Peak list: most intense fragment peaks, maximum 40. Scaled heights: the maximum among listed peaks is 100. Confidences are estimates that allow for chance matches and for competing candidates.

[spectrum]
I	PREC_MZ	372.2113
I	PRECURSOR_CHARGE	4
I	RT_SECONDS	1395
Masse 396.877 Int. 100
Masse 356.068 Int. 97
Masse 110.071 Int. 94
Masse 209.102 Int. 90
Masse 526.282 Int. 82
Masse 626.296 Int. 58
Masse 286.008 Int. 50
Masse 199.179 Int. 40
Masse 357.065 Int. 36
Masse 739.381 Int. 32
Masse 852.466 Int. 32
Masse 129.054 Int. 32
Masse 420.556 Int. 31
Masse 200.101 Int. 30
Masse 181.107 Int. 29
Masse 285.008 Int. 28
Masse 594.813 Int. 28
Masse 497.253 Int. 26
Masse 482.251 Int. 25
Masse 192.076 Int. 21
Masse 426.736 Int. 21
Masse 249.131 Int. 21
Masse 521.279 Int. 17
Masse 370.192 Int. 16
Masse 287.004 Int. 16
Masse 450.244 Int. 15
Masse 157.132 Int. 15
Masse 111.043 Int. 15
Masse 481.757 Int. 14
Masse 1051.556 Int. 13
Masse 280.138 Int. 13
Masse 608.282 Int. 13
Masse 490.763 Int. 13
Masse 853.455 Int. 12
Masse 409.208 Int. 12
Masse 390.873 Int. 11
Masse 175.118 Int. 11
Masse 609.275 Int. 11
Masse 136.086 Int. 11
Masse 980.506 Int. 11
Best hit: IIAHAQLLEQH(+57.02)R
Match confidence: medium
Close rivals: none
Observed mass: 1484.816 Da
Peak labels:
175.12 y1
497.25 y3
249.13 y3 2+
626.30 y4
739.38 y5
370.19 y5 2+
852.47 y6
426.74 y6 2+
490.76 y7 2+
1051.56 y8
526.28 y8 2+
594.81 y9 2+
396.88 y9 3+
420.56 y10 3+
608.28 y4-H2O
609.28 y4-NH3
481.76 y7-H2O 2+
482.25 y7-NH3 2+
199.18 a2
181.11 int(AH-CO)
200.10 int(AQ)
209.10 int(AH)
280.14 int(AHA)
450.24 int(HAQL)
110.07 imm. H

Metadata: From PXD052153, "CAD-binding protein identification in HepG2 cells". Species of origin: Homo sapiens. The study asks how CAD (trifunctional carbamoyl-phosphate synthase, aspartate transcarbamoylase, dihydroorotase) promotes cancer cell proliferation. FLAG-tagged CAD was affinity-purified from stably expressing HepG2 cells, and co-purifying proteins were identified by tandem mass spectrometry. Recorded for this sample: strain: HepG2; material: cell lysate; genotype: stable expression of FLAG-tagged CAD; treatment: pull-down with bait FLAG-CAD; extract: anti-FLAG M2 affinity purification, on-bead tryptic digest. The digest was prepared with trypsin. The peptide ions were fragmented by HCD; the mass spectrometer was Q Exactive.